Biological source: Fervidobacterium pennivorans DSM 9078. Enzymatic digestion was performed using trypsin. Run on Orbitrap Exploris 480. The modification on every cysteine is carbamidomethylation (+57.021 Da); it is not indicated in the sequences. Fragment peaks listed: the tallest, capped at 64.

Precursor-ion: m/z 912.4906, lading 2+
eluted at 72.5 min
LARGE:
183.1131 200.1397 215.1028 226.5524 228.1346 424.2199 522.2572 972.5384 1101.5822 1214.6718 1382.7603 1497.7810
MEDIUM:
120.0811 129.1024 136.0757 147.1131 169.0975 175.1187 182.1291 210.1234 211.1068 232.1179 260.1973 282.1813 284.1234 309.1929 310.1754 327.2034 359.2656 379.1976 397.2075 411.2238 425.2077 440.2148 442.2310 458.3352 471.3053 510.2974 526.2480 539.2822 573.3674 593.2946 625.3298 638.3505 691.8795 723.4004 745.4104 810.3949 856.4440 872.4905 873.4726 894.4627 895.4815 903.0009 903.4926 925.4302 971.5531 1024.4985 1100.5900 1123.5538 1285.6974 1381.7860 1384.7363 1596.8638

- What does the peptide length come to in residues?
  17 residues.

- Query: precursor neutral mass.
  1822.967 Da, i.e. (m/z − 1.00728) × 2.

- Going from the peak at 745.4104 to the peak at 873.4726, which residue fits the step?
  Gap: 128.0622 | Match: glutamine (Q) | Residue mass: 128.0586

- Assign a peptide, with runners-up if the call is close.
    QVVDPAIEVQGDN[Deamidated]VVIK (99%)

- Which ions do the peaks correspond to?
  y1 +K 147.1131
y2 +I 260.1973
y3 +V 359.2656
y4 +V 458.3352
y5 +N[Deamidated] 573.3674
y7 +GD 745.4104
y8 +Q 873.4726
y9 +V 972.5384
y10 +E 1101.5822
y11 +I 1214.6718
y12 +A 1285.6974
y13 +P 1382.7603
y13++ 691.8795
y14 +D 1497.7810
y15 +V 1596.8638
b2 +QV 228.1346
b3 +V 327.2034
b4 +D 442.2310
b5 +P 539.2822
b7 +AI 723.4004
y1-H2O 129.1024
y8-NH3 856.4440
b2-H2O 210.1234
b2-NH3 211.1068
b3-H2O 309.1929
b3-NH3 310.1754
b4-H2O 424.2199
b4-NH3 425.2077
b5-NH3 522.2572
b6-NH3 593.2946
a2 200.1397
precursor-H2O++ 903.4926
PA internal 169.0975
VD internal 215.1028
PAI internal 282.1813
DPA internal 284.1234
DPAI internal 397.2075
VVDP internal 411.2238
PAIEVQ internal 638.3505

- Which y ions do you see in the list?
  y1, y2, y3, y4, y5, y7, y8, y9, y10, y11, y12, y13, y14 and y15.

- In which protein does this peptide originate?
  ABC-type dipeptide transport system, periplasmic component (Ferpe_0761, H9UBI5), residues 178 to 194.

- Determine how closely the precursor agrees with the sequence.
  Compared with the calculated m/z (912.4911), the error amounts to -0.5 ppm.